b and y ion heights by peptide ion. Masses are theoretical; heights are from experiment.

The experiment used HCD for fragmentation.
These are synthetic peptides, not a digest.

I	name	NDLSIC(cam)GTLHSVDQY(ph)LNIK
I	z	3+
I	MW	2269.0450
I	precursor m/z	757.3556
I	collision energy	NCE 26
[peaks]
[147.113,30] <y1>
[230.077,270] <b2>
[343.161,240] <b3>
[430.193,80] <b4>
[648.803,30] <y10++>
[705.345,30] <y11++>
[755.869,30] <y12++>
[784.379,170] <y13++>
[858.412,40] <y6>
[864.395,460] <y14++>
[920.937,320] <y15++>
[964.453,999] <y16++>
[973.439,80] <y7>
[1020.995,390] <y17++>
[1078.508,40] <y18++>
$$$$

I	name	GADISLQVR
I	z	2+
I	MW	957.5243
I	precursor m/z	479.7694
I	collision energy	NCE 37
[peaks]
[129.066,270] <b2>
[175.119,210] <y1>
[244.093,370] <b3>
[274.187,60] <y2>
[402.246,130] <y3>
[515.330,220] <y4>
[602.362,999] <y5>
[715.446,190] <y6>
[830.473,150] <y7>
$$$$

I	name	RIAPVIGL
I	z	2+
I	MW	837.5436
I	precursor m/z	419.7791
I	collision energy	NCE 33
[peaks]
[132.102,310] <y1>
[189.123,440] <y2>
[219.645,20] <b4++>
[270.192,20] <b2>
[302.207,30] <y3>
[341.230,220] <b3>
[438.282,30] <b4>
[537.351,999] <b5>
[650.435,340] <b6>
[707.456,220] <b7>
$$$$

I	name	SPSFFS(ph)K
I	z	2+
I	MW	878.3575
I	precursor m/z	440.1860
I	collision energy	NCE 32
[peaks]
[147.113,719] <y1>
[185.092,999] <b2>
[272.124,90] <b3>
[419.193,100] <b4>
[566.261,110] <b5>
$$$$

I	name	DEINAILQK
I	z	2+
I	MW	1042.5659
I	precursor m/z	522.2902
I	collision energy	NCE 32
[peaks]
[147.113,240] <y1>
[245.077,999] <b2>
[275.171,210] <y2>
[358.161,90] <b3>
[388.255,410] <y3>
[400.255,20] <y7++>
[472.204,20] <b4>
[501.340,220] <y4>
[543.241,80] <b5>
[572.377,330] <y5>
[686.420,929] <y6>
[799.504,500] <y7>
$$$$

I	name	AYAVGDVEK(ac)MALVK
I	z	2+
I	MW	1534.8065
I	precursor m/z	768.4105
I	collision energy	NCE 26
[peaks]
[147.113,80] <y1>
[235.108,430] <b2>
[246.181,60] <y2>
[306.145,729] <b3>
[359.265,70] <y3>
[405.213,100] <b4>
[430.302,80] <y4>
[462.235,20] <b5>
[480.283,10] <y8++>
[561.343,80] <y5>
[566.308,30] <y10++>
[577.262,40] <b6>
[615.842,130] <y11++>
[651.360,100] <y12++>
[676.330,30] <b7>
[731.448,100] <y6>
[732.892,20] <y13++>
[805.373,10] <b8>
[860.491,230] <y7>
[959.559,140] <y8>
[975.478,10] <b9>
[1074.586,170] <y9>
[1106.519,10] <b10>
[1131.608,999] <y10>
[1177.556,20] <b11>
[1230.676,270] <y11>
[1290.640,20] <b12>
[1301.713,170] <y12>
$$$$

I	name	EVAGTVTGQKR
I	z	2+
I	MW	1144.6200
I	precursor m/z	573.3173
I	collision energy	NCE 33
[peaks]
[175.119,130] <y1>
[229.118,310] <b2>
[295.174,20] <y5++>
[300.155,40] <b3>
[303.214,50] <y2>
[344.709,40] <y6++>
[357.177,20] <b4>
[395.233,70] <y7++>
[423.743,230] <y8++>
[431.272,20] <y3>
[458.225,40] <b5>
[459.262,549] <y9++>
[488.294,280] <y4>
[508.796,90] <y10++>
[557.293,20] <b6>
[589.342,769] <y5>
[688.410,480] <y6>
[789.458,240] <y7>
[846.479,619] <y8>
[917.516,999] <y9>
$$$$